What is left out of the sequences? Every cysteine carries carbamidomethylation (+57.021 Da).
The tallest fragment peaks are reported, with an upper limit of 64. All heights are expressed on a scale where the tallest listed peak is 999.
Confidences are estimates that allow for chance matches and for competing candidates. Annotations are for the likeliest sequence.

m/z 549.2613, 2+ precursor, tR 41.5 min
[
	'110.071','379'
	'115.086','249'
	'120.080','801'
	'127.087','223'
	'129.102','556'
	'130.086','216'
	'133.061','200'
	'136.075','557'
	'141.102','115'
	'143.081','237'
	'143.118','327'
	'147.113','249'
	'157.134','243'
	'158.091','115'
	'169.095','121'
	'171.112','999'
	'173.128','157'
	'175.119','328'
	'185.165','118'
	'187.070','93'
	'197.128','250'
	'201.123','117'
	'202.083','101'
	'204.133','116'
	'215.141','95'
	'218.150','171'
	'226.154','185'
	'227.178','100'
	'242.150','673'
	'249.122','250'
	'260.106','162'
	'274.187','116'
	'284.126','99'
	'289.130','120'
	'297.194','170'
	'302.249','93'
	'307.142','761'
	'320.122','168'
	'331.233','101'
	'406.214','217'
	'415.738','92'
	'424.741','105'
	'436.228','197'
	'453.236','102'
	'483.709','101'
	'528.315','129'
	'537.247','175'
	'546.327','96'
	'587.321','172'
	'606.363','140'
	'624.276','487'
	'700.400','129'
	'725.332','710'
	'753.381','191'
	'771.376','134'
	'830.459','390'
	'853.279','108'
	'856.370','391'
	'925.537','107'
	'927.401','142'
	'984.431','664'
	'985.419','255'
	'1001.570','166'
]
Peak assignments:
y1 +K: 147.113
y2 +C: 307.142
y3 +V: 406.214
y4 +M: 537.247
y5 +S: 624.276
y6 +T: 725.332
y7 +M: 856.370
y8 +A: 927.401
y9 +G: 984.431
b2 +LG: 171.112
b3 +A: 242.150
y1-18: 129.102
y1-17: 130.086
y2-18: 289.130
y9-18^2: 483.709
a2: 143.118
internal-GAM: 260.106
Peptide: LGAMTSMVCK [firm, 99%]
Mods: only the fixed ones
Molecular formula: C44H80N12O14S3
Calculated mass: 1096.5079 Da
Error: +0.1 ppm
Backbone bonds with an ion: 9 of 9
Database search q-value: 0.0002
Protein: Ribokinase (RBKS, Q9H477)
Neutral mass: 1096.508 Da

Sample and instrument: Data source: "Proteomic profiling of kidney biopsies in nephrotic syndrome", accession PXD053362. The sample material stems from Homo sapiens. Experimental condition: material: laser-microdissected kidney biopsy tissue (FFPE); clinical group: idiopathic nephrotic syndrome. Proteolysis was carried out with trypsin. Fragmentation by HCD; spectra measured on Orbitrap Exploris 480.